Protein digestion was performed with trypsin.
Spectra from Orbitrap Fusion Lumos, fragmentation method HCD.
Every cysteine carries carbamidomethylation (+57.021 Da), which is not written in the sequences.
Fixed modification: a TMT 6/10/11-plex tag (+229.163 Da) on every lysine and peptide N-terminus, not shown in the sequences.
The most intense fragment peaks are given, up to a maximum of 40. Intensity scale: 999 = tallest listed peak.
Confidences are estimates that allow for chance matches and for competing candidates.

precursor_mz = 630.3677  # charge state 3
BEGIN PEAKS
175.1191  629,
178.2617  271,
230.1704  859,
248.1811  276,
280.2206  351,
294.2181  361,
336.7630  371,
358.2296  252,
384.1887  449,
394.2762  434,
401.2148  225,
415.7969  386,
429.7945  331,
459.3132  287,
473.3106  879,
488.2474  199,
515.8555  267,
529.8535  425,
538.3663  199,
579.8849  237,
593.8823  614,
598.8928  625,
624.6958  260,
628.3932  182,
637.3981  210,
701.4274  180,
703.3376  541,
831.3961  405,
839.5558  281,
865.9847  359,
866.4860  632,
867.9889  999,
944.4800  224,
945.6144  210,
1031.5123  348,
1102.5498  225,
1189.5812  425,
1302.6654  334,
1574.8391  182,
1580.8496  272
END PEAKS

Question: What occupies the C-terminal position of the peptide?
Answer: R, that is, arginine.

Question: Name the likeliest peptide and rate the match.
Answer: KISASLQSQSPER - confident, 99%

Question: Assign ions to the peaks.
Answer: 175.1191 [y1]; 230.1704 [whole tag]; 294.2181 [b1++]; 384.1887 [y3-NH3]; 394.2762 [b3++]; 401.2148 [y3]; 429.7945 [b4++]; 473.3106 [b5++]; 488.2474 [y4]; 529.8535 [b6++]; 593.8823 [b7++]; 624.6958 [parent-NH3+++]; 628.3932 [b8-H2O++]; 637.3981 [b8++]; 701.4274 [b9++]; 703.3376 [y6]; 831.3961 [y7]; 944.4800 [y8]; 945.6144 [b5]; 1031.5123 [y9]; 1102.5498 [y10]; 1189.5812 [y11]; 1302.6654 [y12]

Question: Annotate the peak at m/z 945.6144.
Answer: m/z: 945.6144 | Ion: b5 | Description: the first 5 residues (KISAS), charge 1+

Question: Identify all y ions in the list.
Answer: y1, y3, y4, y6, y7, y8, y9, y10, y11 and y12.